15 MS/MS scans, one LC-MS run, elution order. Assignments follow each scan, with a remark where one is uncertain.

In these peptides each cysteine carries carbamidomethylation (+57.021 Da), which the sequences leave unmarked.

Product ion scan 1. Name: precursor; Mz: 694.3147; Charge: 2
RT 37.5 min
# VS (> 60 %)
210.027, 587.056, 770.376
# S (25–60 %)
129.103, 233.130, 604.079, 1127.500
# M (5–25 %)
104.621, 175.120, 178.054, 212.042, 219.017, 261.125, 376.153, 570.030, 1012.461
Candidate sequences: {"PYDGGQPTNAPDR": 0.80}
Fragment ions:
175.120	y1
233.130	a2
261.125	b2
376.153	b3
770.376	y7
1012.461	y10
1127.500	y11

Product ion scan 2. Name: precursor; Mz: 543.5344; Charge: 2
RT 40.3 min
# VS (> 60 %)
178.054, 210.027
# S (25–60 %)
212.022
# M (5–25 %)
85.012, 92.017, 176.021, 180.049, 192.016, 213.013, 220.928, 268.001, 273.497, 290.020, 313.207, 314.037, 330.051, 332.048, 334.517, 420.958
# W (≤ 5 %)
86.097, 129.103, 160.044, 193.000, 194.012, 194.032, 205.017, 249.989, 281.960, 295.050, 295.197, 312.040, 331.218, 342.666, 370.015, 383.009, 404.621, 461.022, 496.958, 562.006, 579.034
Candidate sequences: unknown

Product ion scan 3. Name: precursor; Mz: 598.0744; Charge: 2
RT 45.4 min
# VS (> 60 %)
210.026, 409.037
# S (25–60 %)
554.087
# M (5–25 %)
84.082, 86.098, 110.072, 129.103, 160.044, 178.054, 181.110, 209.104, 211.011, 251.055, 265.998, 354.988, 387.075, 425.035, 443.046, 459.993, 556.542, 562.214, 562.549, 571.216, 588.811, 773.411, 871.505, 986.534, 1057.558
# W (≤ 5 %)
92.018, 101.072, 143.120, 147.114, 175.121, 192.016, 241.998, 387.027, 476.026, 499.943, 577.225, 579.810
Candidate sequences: unknown

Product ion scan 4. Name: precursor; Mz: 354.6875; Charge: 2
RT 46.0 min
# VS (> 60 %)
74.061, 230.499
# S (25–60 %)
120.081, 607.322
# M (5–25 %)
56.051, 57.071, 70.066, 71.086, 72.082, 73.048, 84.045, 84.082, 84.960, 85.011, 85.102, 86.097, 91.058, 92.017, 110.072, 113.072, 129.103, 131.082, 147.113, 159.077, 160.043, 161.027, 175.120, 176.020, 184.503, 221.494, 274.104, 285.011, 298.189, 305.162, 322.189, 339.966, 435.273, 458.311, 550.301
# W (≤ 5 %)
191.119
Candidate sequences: unassigned

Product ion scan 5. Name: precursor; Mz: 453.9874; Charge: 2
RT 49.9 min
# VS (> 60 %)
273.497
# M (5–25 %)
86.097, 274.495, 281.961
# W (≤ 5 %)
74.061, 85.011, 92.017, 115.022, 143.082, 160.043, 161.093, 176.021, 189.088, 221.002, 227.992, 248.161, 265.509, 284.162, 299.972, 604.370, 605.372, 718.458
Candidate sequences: no peptide assigned

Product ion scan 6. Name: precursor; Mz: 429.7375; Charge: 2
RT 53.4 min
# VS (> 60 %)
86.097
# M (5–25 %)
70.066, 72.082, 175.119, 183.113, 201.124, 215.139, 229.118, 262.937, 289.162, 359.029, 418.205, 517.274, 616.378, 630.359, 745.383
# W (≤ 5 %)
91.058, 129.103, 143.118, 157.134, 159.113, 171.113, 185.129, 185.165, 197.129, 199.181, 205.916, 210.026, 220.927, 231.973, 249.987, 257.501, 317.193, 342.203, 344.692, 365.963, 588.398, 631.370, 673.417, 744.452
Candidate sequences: {"LDLVENR": 0.90}
Precursor error: -0.3 ppm
Fragment ions:
72.082	imm. V
86.097	imm. L/I
175.119	y1
201.124	a2
229.118	b2
289.162	y2
342.203	b3
418.205	y3
517.274	y4
630.359	y5
745.383	y6

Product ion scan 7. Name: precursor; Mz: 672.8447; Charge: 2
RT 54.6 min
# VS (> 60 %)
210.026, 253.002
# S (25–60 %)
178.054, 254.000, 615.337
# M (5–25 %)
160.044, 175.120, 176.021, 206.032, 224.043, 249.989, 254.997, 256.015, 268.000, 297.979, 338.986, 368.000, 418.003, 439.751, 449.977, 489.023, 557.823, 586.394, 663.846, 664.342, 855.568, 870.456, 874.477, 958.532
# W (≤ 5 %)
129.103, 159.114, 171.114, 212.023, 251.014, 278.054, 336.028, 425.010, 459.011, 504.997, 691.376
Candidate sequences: {"DDRGPLTTNSIR": 0.85}
Precursor error: -3.3 ppm
Fragment ions:
175.120	y1
557.823	y10++
615.337	y11++
663.846	p-H2O++
664.342	p-NH3++
691.376	y6
958.532	y9

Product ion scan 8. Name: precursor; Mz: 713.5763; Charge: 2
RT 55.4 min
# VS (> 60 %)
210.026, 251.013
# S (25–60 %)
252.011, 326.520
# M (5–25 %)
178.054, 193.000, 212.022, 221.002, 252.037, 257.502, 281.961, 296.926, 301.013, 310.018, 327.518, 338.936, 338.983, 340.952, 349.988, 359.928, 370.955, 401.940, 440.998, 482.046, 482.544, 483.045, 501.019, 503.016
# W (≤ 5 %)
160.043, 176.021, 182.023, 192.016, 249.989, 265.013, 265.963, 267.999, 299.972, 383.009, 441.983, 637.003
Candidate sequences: unassigned

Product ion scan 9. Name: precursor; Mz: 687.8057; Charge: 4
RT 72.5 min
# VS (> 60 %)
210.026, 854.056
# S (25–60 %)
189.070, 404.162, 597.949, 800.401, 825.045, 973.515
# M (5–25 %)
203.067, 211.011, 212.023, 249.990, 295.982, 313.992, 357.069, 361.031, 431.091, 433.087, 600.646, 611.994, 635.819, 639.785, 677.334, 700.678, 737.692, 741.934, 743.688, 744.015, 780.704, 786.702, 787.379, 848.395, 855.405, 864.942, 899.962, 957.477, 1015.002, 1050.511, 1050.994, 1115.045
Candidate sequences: {"GMSDEEADDAKTVEHRNDEAVNSTK": 0.90}
Precursor error: -0.1 ppm
Fragment ions:
189.070	b2
635.819	y11++
700.678	y19+++
743.688	y20+++
786.702	y21+++
800.401	y14++
825.045	y22+++
854.056	y23+++
899.962	y16++
957.477	y17++
1015.002	y18++
1050.511	y19++
1115.045	y20++

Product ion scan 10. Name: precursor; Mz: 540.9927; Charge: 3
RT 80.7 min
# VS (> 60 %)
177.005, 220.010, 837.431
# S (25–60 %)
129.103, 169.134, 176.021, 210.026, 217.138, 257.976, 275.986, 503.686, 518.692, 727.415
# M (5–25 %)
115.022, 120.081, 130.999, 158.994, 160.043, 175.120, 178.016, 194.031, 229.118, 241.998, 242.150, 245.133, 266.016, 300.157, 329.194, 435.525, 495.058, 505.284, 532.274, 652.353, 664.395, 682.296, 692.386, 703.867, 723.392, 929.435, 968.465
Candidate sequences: unidentified

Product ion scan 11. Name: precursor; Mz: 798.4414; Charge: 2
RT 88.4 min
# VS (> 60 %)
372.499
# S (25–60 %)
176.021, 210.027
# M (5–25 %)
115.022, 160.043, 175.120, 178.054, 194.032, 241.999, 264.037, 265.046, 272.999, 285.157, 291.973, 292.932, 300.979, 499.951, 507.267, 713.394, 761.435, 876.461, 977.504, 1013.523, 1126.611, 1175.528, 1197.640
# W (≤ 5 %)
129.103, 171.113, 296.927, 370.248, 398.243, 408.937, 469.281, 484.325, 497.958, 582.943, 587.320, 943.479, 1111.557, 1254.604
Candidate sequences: no reliable match
A peptide near this m/z would explain some peaks: AVNIALHDGGYPLVR, charge 2, m/z 797.94; its peaks: b2 171.113, y1 175.120, b3 285.157, b4 398.243, y4 484.325, y7 761.435, y8 876.461, b11 1111.557, y11 1197.640

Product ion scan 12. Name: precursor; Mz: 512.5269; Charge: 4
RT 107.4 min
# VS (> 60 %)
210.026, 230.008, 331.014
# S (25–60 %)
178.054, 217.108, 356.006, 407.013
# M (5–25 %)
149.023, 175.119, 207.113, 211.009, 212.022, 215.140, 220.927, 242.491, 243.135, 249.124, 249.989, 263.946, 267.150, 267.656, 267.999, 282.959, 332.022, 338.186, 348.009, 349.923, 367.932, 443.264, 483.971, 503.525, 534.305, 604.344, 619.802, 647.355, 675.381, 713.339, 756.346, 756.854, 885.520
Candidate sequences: no reliable match

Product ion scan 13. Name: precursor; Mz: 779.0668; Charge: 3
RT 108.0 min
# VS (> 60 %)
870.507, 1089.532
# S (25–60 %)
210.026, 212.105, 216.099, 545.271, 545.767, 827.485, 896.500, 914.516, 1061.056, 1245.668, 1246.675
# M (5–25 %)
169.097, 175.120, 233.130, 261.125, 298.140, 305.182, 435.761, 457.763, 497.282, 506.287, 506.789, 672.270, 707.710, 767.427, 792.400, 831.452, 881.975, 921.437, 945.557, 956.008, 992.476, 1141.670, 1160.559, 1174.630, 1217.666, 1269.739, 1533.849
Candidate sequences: none found

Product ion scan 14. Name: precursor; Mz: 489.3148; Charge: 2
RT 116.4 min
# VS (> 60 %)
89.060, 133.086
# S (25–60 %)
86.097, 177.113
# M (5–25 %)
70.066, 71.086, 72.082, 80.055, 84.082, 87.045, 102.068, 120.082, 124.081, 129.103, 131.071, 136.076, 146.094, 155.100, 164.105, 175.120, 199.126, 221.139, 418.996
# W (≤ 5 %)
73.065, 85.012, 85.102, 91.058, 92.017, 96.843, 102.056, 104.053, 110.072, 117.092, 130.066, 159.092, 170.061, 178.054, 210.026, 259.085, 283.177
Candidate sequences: unidentified

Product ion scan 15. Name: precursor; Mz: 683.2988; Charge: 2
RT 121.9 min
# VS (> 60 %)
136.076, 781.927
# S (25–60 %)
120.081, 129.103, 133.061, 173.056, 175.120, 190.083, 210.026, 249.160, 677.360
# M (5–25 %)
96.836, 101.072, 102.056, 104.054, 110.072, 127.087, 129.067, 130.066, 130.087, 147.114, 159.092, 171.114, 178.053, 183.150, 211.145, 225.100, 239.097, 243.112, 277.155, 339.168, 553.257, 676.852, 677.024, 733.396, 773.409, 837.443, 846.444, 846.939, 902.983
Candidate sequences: not identified

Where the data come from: Cleavage enzyme: trypsin. The mass spectrometer used for acquisition was Q Exactive.